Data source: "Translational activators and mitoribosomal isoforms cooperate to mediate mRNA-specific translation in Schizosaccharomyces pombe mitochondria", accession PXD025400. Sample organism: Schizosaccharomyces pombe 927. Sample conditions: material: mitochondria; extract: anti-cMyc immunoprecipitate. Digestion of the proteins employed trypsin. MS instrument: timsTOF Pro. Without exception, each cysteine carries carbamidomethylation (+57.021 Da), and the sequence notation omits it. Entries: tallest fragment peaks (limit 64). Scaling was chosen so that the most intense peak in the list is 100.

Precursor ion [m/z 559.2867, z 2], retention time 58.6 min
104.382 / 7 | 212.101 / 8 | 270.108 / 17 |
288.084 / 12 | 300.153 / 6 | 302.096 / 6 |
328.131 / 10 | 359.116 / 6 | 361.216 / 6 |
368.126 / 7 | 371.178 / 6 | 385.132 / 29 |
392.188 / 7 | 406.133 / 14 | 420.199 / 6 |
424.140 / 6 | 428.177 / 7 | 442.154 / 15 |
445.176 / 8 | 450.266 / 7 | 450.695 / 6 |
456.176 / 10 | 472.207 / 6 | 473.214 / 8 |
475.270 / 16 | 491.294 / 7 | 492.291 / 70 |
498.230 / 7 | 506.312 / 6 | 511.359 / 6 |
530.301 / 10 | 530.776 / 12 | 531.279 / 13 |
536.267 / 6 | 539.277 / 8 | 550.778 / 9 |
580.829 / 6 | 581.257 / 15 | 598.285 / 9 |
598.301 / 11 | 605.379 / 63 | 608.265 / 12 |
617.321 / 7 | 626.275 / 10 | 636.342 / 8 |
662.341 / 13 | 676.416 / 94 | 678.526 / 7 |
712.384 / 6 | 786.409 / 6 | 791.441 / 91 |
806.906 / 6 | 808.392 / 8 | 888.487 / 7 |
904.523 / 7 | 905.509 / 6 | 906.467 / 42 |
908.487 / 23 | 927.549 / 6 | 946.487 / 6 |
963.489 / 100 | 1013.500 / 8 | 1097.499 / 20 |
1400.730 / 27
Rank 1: GPGDDAIFVAR, very high, 99%
Mods: none
Monoisotopic mass: 1116.5564 Da
Precursor error: +2.2 ppm
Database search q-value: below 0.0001
Organism: Schizosaccharomyces pombe
Interpreted peaks: {"212.101": "b3", "270.108": "internal-PGD", "288.084": "internal-GDD", "300.153": "internal-DAI", "302.096": "internal-DDA", "385.132": "internal-PGDD", "424.140": "b5-H2O", "442.154": "b5", "475.270": "y4-NH3", "492.291": "y4", "530.776": "y10++", "531.279": "y10++ iso1", "550.778": "precursor-NH3++", "598.285": "a7", "605.379": "y5", "608.265": "b7-H2O", "626.275": "b7", "676.416": "y6", "791.441": "y7", "906.467": "y8", "963.489": "y9"}